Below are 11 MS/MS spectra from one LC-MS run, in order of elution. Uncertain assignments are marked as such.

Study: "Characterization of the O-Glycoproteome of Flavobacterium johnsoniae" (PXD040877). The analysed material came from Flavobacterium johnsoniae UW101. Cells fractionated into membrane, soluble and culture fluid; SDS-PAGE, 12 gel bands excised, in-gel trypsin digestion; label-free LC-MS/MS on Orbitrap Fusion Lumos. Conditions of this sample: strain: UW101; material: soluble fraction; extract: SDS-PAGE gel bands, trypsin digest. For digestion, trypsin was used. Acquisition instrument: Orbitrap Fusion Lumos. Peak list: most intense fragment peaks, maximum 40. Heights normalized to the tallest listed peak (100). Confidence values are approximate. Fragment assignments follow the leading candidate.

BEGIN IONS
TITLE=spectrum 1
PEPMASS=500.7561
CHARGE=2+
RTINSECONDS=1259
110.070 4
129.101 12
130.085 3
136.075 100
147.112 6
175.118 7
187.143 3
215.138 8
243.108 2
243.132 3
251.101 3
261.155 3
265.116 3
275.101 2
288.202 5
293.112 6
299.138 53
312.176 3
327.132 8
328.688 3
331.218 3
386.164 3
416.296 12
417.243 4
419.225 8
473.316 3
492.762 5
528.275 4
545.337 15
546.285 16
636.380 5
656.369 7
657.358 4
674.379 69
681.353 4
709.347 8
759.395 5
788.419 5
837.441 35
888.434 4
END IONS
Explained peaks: 147.11 y(1)+ +K | 416.30 y(3)+ +LR | 545.34 y(4)+ +E | 674.38 y(5)+ +E | 837.44 y(6)+ +Y | 419.23 y(6)++ | 327.13 b(2)+ +YY | 129.10 y(1)-H2O+ | 130.09 y(1)-NH3+ | 656.37 y(5)-H2O+ | 657.36 y(5)-NH3+ | 328.69 y(5)-H2O++ | 299.14 a(2)+ | 215.14 int EL-CO | 243.13 int EL | 265.12 int YE-CO | 275.10 int YE-H2O | 293.11 int YE | 528.28 int EELR | 136.08 immonium Y
Best match: YYEELRK
Est. probability: 0.90
Mods: none; Elemental formula: C46H69N11O14; Precursor error: -4.9 ppm; Matched intensity: 79%; Neutral mass: 999.498 Da

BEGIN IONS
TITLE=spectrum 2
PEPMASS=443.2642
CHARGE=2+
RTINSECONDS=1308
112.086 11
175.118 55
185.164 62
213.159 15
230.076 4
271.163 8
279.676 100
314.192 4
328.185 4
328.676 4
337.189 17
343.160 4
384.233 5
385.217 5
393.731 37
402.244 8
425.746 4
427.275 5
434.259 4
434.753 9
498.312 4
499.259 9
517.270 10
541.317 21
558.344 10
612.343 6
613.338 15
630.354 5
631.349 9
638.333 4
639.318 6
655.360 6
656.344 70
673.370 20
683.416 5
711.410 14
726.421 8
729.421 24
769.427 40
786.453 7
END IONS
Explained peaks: 175.12 y(1)+ +R | 558.34 y(4)+ +NLR | 279.68 y(4)++ | 673.37 y(5)+ +D | 337.19 y(5)++ | 786.45 y(6)+ +L | 393.73 y(6)++ | 213.16 b(2)+ +VL | 328.19 b(3)+ +D | 711.41 b(6)+ +NLR | 314.19 y(2)-NH3+ | 427.28 y(3)-NH3+ | 541.32 y(4)-NH3+ | 271.16 y(4)-NH3++ | 655.36 y(5)-H2O+ | 656.34 y(5)-NH3+ | 328.68 y(5)-NH3++ | 769.43 y(6)-NH3+ | 385.22 y(6)-NH3++ | 185.16 a(2)+ | 683.42 a(6)+ | 434.26 parent-H2O++ | 434.75 parent-NH3++ | 230.08 int DN | 343.16 int LDN | 384.23 int NLR | 499.26 int DNLR | 112.09 immonium R-NH3
Best match: VLDNLRR
Est. probability: 0.45
Neutral mass: 884.514 Da

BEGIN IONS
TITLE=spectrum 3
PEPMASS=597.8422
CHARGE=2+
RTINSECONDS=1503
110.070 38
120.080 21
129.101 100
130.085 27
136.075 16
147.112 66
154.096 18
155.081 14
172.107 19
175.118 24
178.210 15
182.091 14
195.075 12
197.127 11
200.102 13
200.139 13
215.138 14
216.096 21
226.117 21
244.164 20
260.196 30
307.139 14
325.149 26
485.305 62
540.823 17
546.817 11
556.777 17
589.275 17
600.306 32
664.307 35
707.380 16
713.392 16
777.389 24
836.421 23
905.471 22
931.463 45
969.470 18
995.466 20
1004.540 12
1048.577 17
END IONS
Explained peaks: -
Best match: none found
Neutral mass: 1193.670 Da

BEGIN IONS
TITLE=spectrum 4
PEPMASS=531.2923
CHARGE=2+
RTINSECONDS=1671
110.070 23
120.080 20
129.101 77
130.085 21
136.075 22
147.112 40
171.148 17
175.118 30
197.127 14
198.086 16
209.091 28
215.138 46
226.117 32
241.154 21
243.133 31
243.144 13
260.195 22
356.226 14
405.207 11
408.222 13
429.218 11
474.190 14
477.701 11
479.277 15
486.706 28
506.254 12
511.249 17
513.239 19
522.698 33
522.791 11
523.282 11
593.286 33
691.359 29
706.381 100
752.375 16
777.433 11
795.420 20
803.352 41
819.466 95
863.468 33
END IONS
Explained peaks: 405.21 y(4)+ | 506.25 y(5)+ +T | 593.29 y(6)+ +S | 243.13 b(2)+ +EL | 215.14 a(2)+
Best match: ELLLSTGNKS
Est. probability: 0.95
Mods: none; Elemental formula: C45H80N12O17; Precursor error: -6.0 ppm; Matched intensity: 12%; Neutral mass: 1060.570 Da

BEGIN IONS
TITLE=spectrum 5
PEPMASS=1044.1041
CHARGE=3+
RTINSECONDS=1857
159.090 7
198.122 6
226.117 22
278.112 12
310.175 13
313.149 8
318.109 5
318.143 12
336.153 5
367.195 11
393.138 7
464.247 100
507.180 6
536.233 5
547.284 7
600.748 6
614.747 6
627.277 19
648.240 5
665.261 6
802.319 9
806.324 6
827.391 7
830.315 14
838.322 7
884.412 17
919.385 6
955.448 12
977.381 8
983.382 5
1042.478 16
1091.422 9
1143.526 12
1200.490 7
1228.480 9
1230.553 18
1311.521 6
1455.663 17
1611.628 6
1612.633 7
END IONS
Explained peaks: -
Best match: unidentified
Neutral mass: 3129.290 Da

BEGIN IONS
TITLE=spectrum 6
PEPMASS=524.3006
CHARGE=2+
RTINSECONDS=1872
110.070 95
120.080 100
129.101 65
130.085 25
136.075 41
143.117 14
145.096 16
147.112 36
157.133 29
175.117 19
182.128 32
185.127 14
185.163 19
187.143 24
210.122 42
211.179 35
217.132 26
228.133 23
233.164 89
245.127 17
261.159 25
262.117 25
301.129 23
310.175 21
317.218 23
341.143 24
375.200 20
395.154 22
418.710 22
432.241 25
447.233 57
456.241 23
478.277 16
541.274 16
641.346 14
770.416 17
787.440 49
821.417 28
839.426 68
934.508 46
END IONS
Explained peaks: 147.11 y(1)+ +K | 310.18 y(2)+ +Y | 447.23 y(3)+ +H | 787.44 y(6)+ +NLL | 934.51 y(7)+ +F | 261.16 b(2)+ +IF | 375.20 b(3)+ +N | 129.10 y(1)-H2O+ | 130.09 y(1)-NH3+ | 770.42 y(6)-NH3+ | 233.16 a(2)+ | 228.13 int NL | 262.12 int FN | 301.13 int HY | 478.28 int NLLH | 110.07 immonium H | 120.08 immonium F | 136.08 immonium Y
Best match: IFNLLHYK
Est. probability: 0.95
Mods: none; Elemental formula: C52H78N12O11; Precursor error: -4.4 ppm; Matched intensity: 58%; Neutral mass: 1046.587 Da

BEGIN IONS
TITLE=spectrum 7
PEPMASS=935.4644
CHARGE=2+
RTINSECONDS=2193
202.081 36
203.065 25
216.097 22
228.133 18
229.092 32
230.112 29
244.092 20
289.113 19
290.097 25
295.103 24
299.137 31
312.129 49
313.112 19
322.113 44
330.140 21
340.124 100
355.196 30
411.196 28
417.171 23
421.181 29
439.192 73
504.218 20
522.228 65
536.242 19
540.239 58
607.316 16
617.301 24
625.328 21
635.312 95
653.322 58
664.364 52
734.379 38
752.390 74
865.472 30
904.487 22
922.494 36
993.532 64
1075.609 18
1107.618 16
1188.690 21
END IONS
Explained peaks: -
Best match: not identified
Neutral mass: 1868.914 Da

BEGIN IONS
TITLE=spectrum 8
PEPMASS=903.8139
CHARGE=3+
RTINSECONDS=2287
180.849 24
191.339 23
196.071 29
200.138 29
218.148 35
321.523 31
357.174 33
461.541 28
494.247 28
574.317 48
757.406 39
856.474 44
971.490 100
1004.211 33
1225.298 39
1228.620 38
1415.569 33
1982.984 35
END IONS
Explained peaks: -
Best match: unassigned
Neutral mass: 2708.420 Da

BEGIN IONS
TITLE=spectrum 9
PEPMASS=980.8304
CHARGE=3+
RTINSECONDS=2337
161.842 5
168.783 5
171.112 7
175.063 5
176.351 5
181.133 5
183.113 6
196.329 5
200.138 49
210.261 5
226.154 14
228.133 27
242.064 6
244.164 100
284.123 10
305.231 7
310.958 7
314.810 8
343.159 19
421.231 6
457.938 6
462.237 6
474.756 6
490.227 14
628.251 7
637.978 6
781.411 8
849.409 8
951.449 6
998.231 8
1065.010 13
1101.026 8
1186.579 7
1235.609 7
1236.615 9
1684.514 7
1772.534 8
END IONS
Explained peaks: 244.16 y(2)+ +PK | 228.13 b(2)+ +NI | 343.16 b(3)+ +D | 490.23 b(4)+ +F | 1065.01 b(18)++ | 226.15 y(2)-H2O+ | 200.14 a(2)+ | 171.11 int AV | 284.12 int PGE
Best match: NIDFIVC(+57.02)DHHRPGEILPDAVAVLDPK
Est. probability: 0.60
Neutral mass: 2939.469 Da

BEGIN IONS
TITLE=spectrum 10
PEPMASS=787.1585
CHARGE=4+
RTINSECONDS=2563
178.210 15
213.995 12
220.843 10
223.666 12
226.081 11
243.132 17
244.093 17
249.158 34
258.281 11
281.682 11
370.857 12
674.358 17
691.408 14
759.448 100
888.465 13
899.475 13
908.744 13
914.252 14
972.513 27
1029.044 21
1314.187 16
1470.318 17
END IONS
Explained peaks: -
Best match: no peptide assigned
Neutral mass: 3144.605 Da

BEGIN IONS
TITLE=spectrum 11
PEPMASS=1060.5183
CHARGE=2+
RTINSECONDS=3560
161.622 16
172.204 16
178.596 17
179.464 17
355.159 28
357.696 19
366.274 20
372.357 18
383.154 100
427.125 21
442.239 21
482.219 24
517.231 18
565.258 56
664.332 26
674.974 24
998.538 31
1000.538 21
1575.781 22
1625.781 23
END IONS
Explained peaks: -
Best match: unknown
Neutral mass: 2119.022 Da